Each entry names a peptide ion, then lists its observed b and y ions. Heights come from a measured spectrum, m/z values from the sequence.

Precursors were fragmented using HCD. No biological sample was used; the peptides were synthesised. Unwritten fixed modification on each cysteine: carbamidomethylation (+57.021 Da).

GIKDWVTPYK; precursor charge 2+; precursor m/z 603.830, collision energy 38
147.113; 29 y1
171.113; 8 b2
299.208; 1 b3
310.176; 35 y2
407.229; 100 y3
414.235; 14 b4
508.277; 38 y4
518.777; 6 y8^2
600.314; 5 b5
607.345; 8 y5
699.382; 4 b6
793.424; 14 y6
800.430; 4 b7
908.451; 22 y7
1036.546; 10 y8

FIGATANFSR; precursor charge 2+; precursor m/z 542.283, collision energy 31
175.119; 6 y1
261.160; 10 b2
318.181; 8 b3
409.219; 1 y3
523.262; 4 y4
594.299; 6 y5
695.347; 15 y6
766.384; 6 y7
823.406; 100 y8
936.490; 4 y9

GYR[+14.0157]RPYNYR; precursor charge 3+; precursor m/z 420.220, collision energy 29
175.119; 44 y1
221.092; 12 b2
274.159; 65 b4^2
338.182; 34 y2
356.674; 35 y5^2
391.209; 11 b3
404.217; 11 b6^2
434.725; 59 y6^2
452.225; 77 y3
461.238; 82 b7^2
542.770; 33 b8^2
615.289; 38 y4
712.341; 100 y5

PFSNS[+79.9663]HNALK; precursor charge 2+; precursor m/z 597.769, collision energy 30
147.113; 68 y1
245.128; 73 b2
260.197; 30 y2
331.234; 13 y3
332.160; 14 b3
432.655; 15 b7^2
445.277; 19 y4
468.174; 76 b8^2
582.336; 20 y5
863.377; 14 y7
935.341; 24 b8
950.409; 100 y8
1048.425; 23 b9
1097.478; 29 y9

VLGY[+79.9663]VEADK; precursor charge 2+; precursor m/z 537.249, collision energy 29
147.113; 2 y1
213.160; 15 b2
262.140; 2 y2
270.181; 2 b3
333.177; 6 y3
431.173; 3 y7^2
462.219; 4 y4
487.715; 22 y8^2
513.211; 2 b4
561.288; 5 y5
804.318; 5 y6
861.339; 100 y7
974.423; 19 y8

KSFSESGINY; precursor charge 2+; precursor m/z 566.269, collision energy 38
182.081; 100 y1
216.134; 5 b2
296.124; 36 y2
363.203; 11 b3
450.235; 10 b4
579.277; 20 b5
666.309; 11 b6
723.331; 95 b7
836.415; 35 b8
950.458; 15 b9

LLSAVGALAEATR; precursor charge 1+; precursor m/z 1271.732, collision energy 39
175.119; 100 y1
227.175; 37 b2
276.167; 17 y2
314.207; 39 b3
347.204; 70 y3
385.245; 20 b4
476.246; 12 y4
484.313; 9 b5
541.334; 6 b6
547.283; 13 y5
612.372; 25 b7
660.367; 12 y6
725.456; 6 b8
731.405; 9 y7
788.426; 15 y8
887.495; 5 y9
958.532; 9 y10
1045.564; 6 y11

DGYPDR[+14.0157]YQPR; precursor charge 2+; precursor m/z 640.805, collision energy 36
173.056; 2 b2
175.119; 7 y1
272.172; 10 y2
336.119; 2 b3
367.209; 40 y5^2
400.230; 4 y3
473.249; 7 y7^2
554.780; 2 y8^2
563.294; 14 y4
583.291; 100 y9^2
718.315; 2 b6
881.379; 2 b7
1009.437; 10 b8

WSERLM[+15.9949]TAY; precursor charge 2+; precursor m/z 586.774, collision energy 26
182.081; 100 y1
253.118; 43 y2
274.119; 15 b2
354.166; 15 y3
410.195; 23 b6^2
460.718; 73 b7^2
496.237; 54 b8^2
501.201; 3 y4
559.262; 11 b4
614.285; 2 y5
672.346; 13 b5
770.387; 8 y6
819.382; 53 b6
899.429; 35 y7
920.429; 42 b7
986.461; 58 y8
991.467; 67 b8

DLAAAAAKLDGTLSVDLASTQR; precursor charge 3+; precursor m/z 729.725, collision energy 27
175.119; 12 y1
229.118; 32 b2
300.155; 40 b3
303.178; 7 y2
371.193; 28 b4
404.225; 16 y3
442.230; 23 b5
445.241; 9 y8^2
491.257; 70 y4
513.267; 19 b6
549.793; 7 b12^2
562.294; 65 y5
584.304; 16 b7
606.335; 9 b13^2
649.851; 11 b14^2
675.378; 39 y6
756.899; 9 b16^2
790.405; 100 y7
813.441; 5 b17^2
825.483; 9 b9
837.955; 16 y16^2
873.473; 25 y17^2
889.474; 46 y8
908.992; 35 y18^2
940.510; 9 b10
944.510; 42 y19^2
976.506; 63 y9
980.029; 37 y20^2
1089.590; 7 y10
1098.579; 26 b12
1211.663; 11 b13
1247.659; 7 y12
1298.695; 5 b14
1475.770; 7 y14
1512.790; 5 b16